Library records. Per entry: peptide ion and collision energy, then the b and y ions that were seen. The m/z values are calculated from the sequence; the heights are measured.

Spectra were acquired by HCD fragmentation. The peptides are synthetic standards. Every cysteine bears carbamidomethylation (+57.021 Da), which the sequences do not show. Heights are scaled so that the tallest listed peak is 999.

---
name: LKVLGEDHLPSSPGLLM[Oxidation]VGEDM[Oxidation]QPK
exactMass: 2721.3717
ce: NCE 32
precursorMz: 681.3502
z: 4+
mz_array: [147.113,242.186,244.166,341.255,372.224,410.679,446.748,460.213,477.593,503.290,515.287,519.260,533.731,552.982,590.273,634.286,638.848,687.375,715.886,723.852,735.380,772.428,820.351,828.970,892.489,902.487,919.419,1005.573,1066.454,1179.538,1276.690]
intensity_array: [175,238,281,94,35,27,129,90,27,64,60,160,128,41,69,152,156,58,798,71,42,999,918,378,89,166,477,107,119,65,57]
annotation: ["y1","b2","y2","b3","y3","y7^2+","b8^2+","y8^2+","b14^3+","b9^2+","b15^3+","y4","y9^2+","b16^3+","y10^2+","y5","b12^2+","b13^2+","b14^2+","y13^2+","b21^3+","b15^2+","y7","b16^2+","b8","b17^2+","y8","b9","y9","y10","b12"]

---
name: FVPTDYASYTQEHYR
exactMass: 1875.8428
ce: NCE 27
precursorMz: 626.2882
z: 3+
mz_array: [175.119,238.124,247.144,302.646,338.182,344.197,366.675,417.199,475.241,498.730,542.246,577.765,604.284,659.297,716.810,723.335,732.342,767.334,770.341,815.860,833.390,865.394,996.453,1083.485,1154.522,1317.586,1432.613,1533.661]
intensity_array: [28,8,187,3,39,2,5,26,54,16,48,61,50,76,179,2,50,182,5,999,77,4,45,87,51,15,18,5]
annotation: ["y1","y3^2+","b2","y4^2+","y2","b3","y5^2+","y6^2+","y3","y7^2+","y8^2+","y9^2+","y4","y10^2+","y11^2+","b6","y5","y12^2+","b13^2+","y13^2+","y6","y14^2+","y7","y8","y9","y10","y11","y12"]

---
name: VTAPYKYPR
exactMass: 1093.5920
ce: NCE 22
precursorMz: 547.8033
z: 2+
mz_array: [201.123,272.172,412.221,412.227,435.235,447.745,498.269,563.330,726.393,823.435,823.446,894.483]
intensity_array: [135,68,896,896,111,999,330,72,32,713,713,274]
annotation: ["b2","y2","b7^2+","y6^2+","y3","y7^2+","y8^2+","y4","y5","b7","y6","y7"]

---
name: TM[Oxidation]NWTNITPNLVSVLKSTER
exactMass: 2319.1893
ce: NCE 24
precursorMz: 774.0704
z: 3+
mz_array: [175.119,249.090,363.133,460.264,492.241,509.798,549.213,620.336,623.362,650.260,671.888,722.412,733.420,764.303,778.954,832.489,835.975,877.387,886.499,919.521,978.435,979.539,1018.589,1036.560,1342.769,1443.817]
intensity_array: [30,450,238,62,83,22,235,79,17,44,470,788,68,32,263,34,464,76,999,136,54,224,49,555,117,28]
annotation: ["y1","b2","b3","y8^2+","y4","y9^2+","b4","y5","y11^2+","b5","y12^2+","y13^2+","y6","b6","y14^2+","y7","y15^2+","b7","y16^2+","y8","b8","y17^2+","y9","y18^2+","y12","y13"]

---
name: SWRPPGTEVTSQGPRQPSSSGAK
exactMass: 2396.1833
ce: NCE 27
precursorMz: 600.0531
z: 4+
mz_array: [147.113,274.119,341.177,391.701,430.220,456.222,463.236,505.756,507.770,536.281,546.278,556.280,599.796,600.310,633.320,643.826,656.664,681.347,694.350,708.698,743.884,761.379,770.724,782.394,808.405,887.440,911.437,1010.505]
intensity_array: [22,56,18,28,35,76,27,62,29,76,15,41,678,999,22,174,40,54,512,217,212,88,20,55,79,28,155,30]
annotation: ["y1","b2","b6^2+","b7^2+","b3","b8^2+","y14^3+","b9^2+","y10^2+","y11^2+","b15^3+","b10^2+","b11^2+","y12^2+","y7","y13^2+","y20^3+","b6","y14^2+","y21^3+","y15^2+","y8","y22^3+","b7","y16^2+","y18^2+","b8","b9"]

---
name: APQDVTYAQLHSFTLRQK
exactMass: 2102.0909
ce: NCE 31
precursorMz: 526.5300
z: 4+
mz_array: [147.113,169.097,275.171,297.156,323.206,339.526,377.221,412.183,419.907,431.272,443.586,497.940,508.785,511.251,629.357,645.404,664.875,746.407,775.362,796.931,846.465,879.505,1016.564]
intensity_array: [587,136,29,37,40,56,34,116,42,37,108,69,999,138,332,93,709,384,80,331,102,184,103]
annotation: ["y1","b2","y2","b3","y5^2+","y8^3+","y9^3+","b4","y10^3+","y3","y11^3+","y12^3+","y8^2+","b5","y10^2+","y5","y11^2+","y12^2+","b7","y13^2+","y14^2+","y7","y8"]

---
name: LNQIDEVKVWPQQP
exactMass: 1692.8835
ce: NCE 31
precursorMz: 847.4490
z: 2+
mz_array: [116.071,228.134,356.193,469.241,655.320,812.415,1039.578,1225.621,1225.658]
intensity_array: [313,427,874,999,282,244,446,706,706]
annotation: ["y1","b2","b3","y4","y5","b7","b9","y10","b10"]

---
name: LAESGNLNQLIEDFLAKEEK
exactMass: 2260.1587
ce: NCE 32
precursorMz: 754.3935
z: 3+
mz_array: [147.113,185.128,276.155,302.669,314.171,359.211,401.203,405.198,432.745,458.225,490.258,533.293,554.780,572.267,604.330,611.322,667.864,685.352,717.414,731.893,788.914,799.394,845.457,864.483,902.478,927.453,930.989,974.505,979.509,1039.026,1040.537,1074.545,1108.552,1221.636,1334.720,1462.779,1576.822,1689.906]
intensity_array: [83,999,142,5,167,12,51,163,28,24,30,206,43,53,237,58,53,31,111,57,154,16,92,160,63,59,140,297,160,181,60,142,352,289,182,63,83,11]
annotation: ["y1","b2","y2","y5^2+","b3","y6^2+","b4","y3","y7^2+","b5","y8^2+","y4","y9^2+","b6","y5","y10^2+","y11^2+","b7","y6","y12^2+","y13^2+","b8","y14^2+","y7","y15^2+","b9","y16^2+","y17^2+","y8","y18^2+","b10","y19^2+","y9","y10","y11","y12","y13","y14"]

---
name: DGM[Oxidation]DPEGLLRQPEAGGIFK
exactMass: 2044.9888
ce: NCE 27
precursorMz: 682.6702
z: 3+
mz_array: [147.113,173.056,294.181,320.091,409.724,435.118,464.287,521.308,532.171,550.756,551.804,592.345,608.346,614.785,661.213,664.888,693.399,718.235,721.388,757.920,806.446,818.441,831.319,863.960,937.477,944.403,946.499,965.988,1100.504,1228.563]
intensity_array: [18,17,39,155,32,143,3,11,7,10,58,23,115,14,11,27,130,5,7,71,999,75,13,385,18,5,11,4,5,9]
annotation: ["y1","b2","y2","b3","y8^2+","b4","y4","y5","b5","b10^2+","y10^2+","y6","y11^2+","b11^2+","b6","y12^2+","y13^2+","b7","y7","y14^2+","y15^2+","y8","b8","y16^2+","y17^2+","b9","y9","y18^2+","b10","b11"]